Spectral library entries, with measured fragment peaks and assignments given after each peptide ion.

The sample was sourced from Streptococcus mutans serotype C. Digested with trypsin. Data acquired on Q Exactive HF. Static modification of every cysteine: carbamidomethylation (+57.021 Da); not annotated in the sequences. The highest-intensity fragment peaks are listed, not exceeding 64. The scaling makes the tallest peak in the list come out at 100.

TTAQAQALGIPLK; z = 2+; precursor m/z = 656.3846
101.071: 11 [imm(Q)]
102.055: 5
112.076: 4
120.081: 23
129.102: 20 [y1-H2O]
130.086: 22 [y1-NH3]
136.076: 5
141.066: 2
145.097: 2 [int(TA-CO)]
147.113: 18 [y1]
157.097: 8
173.092: 2 [int(TA)]
175.106: 17 [a2]
175.120: 5
183.077: 7
183.149: 12 [int(IP-CO)]
185.055: 5
185.092: 29 [b2-H2O]
200.103: 23 [int(AQ)]
203.067: 2
203.102: 22 [b2]
211.143: 11 [int(IP)]
212.103: 4
217.082: 4
230.150: 2
231.061: 8
245.077: 4
256.129: 19 [b3-H2O]
260.197: 7 [y2]
271.140: 7 [int(AQA)]
291.165: 6
301.150: 4 [int(TAQ)]
303.649: 3
311.133: 4
328.161: 2 [int(QAQ)]
339.239: 5 [y3-H2O]
353.182: 4
357.249: 100 [y3]
382.172: 7
402.199: 5 [b4]
420.220: 4
441.244: 5
466.269: 4
470.331: 7 [y4]
473.234: 6 [b5]
510.815: 5
527.354: 19 [y5]
533.284: 2
552.276: 4
554.333: 8
640.438: 13 [y6]
711.485: 15
807.449: 18
808.458: 20
822.516: 7 [y8-NH3]
824.376: 4
839.536: 14 [y8]
840.529: 5
895.403: 2
910.570: 37 [y9]
1021.602: 5 [y10-NH3]
1038.620: 12 [y10]
1109.669: 13 [y11]
1110.658: 5
Conf.: near certain

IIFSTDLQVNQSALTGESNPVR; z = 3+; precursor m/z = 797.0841
175.119: 12 [y1]
183.113: 8
187.144: 5 [int(LT-CO)]
198.088: 5
199.180: 64 [a2]
200.140: 20 [int(QV-CO)]
207.113: 5 [int(FS-CO)]
214.118: 5 [int(VN)]
215.139: 6 [int(LT)]
226.082: 3
227.175: 45 [b2]
228.134: 11 [int(QV)]
235.106: 8 [int(FS)]
242.150: 7 [int(LQ)]
243.109: 11 [int(NQ)]
260.197: 7
304.116: 5 [int(STD)]
312.129: 6
342.174: 4 [y6-H2O²⁺]
354.213: 11 [y3-NH3]
357.178: 6 [int(DLQ)]
371.241: 19 [y3]
374.245: 8 [b3]
383.170: 6
417.197: 5 [int(STDL)]
451.179: 9 [int(FSTD)]
485.283: 11 [y4]
545.249: 4
546.255: 5
559.275: 5
564.266: 8
572.315: 33 [y5]
644.328: 5
659.338: 5 [b6-H2O]
677.350: 12 [b6]
692.325: 7
692.870: 5
701.358: 18 [y6]
758.379: 85 [y7]
790.426: 7
791.399: 8
841.406: 6
859.426: 100 [y8]
869.415: 3
918.494: 12 [b8]
954.492: 5 [y9-H2O]
972.512: 57 [y9]
974.501: 7
999.531: 5
1017.544: 7
1025.529: 3 [y10-H2O]
1033.495: 5
1043.545: 34 [y10]
1045.543: 3
1112.553: 7
1130.581: 31 [y11]
1241.610: 5 [y12-NH3]
1258.633: 11 [y12]
1354.650: 7
1355.649: 7 [y13-NH3]
1372.679: 16 [y13]
1384.728: 12
1471.737: 5 [y14]
1472.733: 6 [y14 iso1]
Conf.: near certain

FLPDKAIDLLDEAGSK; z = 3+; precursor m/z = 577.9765
120.081: 100 [imm(F)]
129.102: 41 [y1-H2O]
130.086: 24 [y1-NH3]
136.076: 7
147.113: 33 [y1]
167.093: 11
169.133: 6
185.092: 13 [int(PD-CO)]
195.088: 16
199.180: 30 [int(LL-CO)]
204.134: 17
211.120: 7
212.102: 7
213.086: 23 [int(PD)]
222.087: 7
226.119: 6
227.176: 5 [int(LL)]
233.164: 66 [a2]
239.114: 27
244.129: 6 [int(DK)]
245.132: 7
260.197: 14
261.160: 10 [b2]
284.196: 6
291.166: 10 [y3]
334.187: 6
341.182: 12 [int(PDK)]
352.199: 7
362.204: 14 [y4]
373.279: 6
394.207: 8
412.219: 21 [int(PDKA)]
465.284: 6
491.247: 13 [y5]
504.322: 8
525.311: 7
527.271: 6
527.776: 33
606.272: 26 [y6]
613.247: 5
630.344: 8 [y12²⁺]
640.332: 13 [int(PDKAID)]
658.339: 14
694.397: 7
719.355: 21 [y7]
720.347: 6
736.392: 12 [y14²⁺]
738.328: 6
753.419: 12
771.429: 5
788.850: 6
832.441: 15 [y8]
841.460: 10
842.467: 18
845.382: 5
921.449: 12
947.468: 29 [y9]
956.490: 11
957.492: 30
1054.549: 14
1060.551: 25 [y10]
1131.587: 22 [y11]
1224.480: 6
1225.491: 11
Conf.: near certain